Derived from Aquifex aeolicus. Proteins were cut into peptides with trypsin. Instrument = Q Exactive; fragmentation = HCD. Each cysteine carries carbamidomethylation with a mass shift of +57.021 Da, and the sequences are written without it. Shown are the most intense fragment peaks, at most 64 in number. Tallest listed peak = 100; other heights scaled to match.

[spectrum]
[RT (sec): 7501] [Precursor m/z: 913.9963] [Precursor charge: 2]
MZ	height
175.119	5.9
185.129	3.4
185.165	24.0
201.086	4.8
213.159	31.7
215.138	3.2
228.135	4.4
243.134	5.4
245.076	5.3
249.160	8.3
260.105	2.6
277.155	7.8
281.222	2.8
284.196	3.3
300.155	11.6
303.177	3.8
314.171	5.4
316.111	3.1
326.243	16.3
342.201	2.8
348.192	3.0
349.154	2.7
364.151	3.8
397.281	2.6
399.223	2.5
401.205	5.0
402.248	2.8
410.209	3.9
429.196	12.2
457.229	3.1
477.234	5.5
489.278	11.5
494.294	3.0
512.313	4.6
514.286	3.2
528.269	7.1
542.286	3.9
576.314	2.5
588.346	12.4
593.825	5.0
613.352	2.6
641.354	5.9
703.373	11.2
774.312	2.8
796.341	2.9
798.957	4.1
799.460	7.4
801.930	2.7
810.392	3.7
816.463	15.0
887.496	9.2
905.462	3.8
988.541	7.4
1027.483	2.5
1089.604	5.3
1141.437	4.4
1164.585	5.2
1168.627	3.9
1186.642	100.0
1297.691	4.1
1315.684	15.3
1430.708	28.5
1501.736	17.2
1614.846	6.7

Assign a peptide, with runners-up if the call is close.
LVLADEPTTALDVSVQR (confident)

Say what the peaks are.
1186.642 y11; 213.159 b2; 1430.708 y13; 185.165 a2; 1501.736 y14; 326.243 b3; 1315.684 y12; 816.463 y7; 588.346 y5; 429.196 LADE internal; 300.155 LAD internal; 489.278 y4; 703.373 y6; 887.496 y8; 988.541 y9; 1614.846 y15; 175.119 y1; 641.354 b6; 245.076 DE internal; 401.205 TALD internal; 593.825 y11^2; 512.313 b5; 228.135 VQ internal; 1168.627 y11-18; 303.177 y2; 185.129 LA internal; 284.196 VLA internal; 494.294 b5-18; 402.248 y3; 397.281 b4; 613.352 a6; 399.223 VLAD internal

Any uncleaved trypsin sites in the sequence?
Missed cleavages: none.

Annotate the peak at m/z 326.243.
You are looking at b3 at m/z 326.243, which corresponds to the first 3 residues (LVL), charge 1+.

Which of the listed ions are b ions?
b2, b3, b4, b5 and b6.